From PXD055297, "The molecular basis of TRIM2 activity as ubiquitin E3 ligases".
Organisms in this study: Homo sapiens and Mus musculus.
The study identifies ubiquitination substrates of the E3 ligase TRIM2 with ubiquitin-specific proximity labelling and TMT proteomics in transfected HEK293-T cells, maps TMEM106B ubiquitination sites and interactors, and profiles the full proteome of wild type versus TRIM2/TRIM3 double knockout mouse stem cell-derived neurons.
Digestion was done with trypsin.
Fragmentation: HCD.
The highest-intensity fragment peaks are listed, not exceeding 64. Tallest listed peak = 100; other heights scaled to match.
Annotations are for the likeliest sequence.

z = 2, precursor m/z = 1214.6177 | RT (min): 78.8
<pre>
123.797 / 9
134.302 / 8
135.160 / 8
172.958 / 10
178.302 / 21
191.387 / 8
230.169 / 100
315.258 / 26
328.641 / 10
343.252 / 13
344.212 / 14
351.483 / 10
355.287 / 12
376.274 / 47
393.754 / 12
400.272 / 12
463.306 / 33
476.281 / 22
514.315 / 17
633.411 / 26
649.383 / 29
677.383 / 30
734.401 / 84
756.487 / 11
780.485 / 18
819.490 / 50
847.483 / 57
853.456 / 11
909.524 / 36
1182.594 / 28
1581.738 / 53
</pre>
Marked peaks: 230.17 = intact tag, 315.26 = a1+, 343.25 = b1+, 376.27 = y1+, 400.27 = b2+, 463.31 = y2+, 514.32 = b3+, 633.41 = y4+, 649.38 = a4+, 677.38 = b4+, 734.40 = b5+, 780.49 = y5+, 819.49 = a6+, 847.48 = b6+, 909.52 = y6+, 1581.74 = y12+
Sequence: (+229.16)-IGNYGIPSDEEDEFGLSK(+229.16) - 0.99
Mods: a TMT 6/10/11-plex tag on the N-terminus and a TMT 6/10/11-plex tag on K18
Calculated monoisotopic mass: 2427.2211 Da
Cleavages seen: 11 of 17
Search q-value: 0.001
From protein: Multifunctional protein CAD (Cad, B2RQC6)
Protein positions: 57-74
Species: Mus musculus
Measured neutral mass: 2427.221 Da
Stretches of unproven order: P7-D12, G15-L16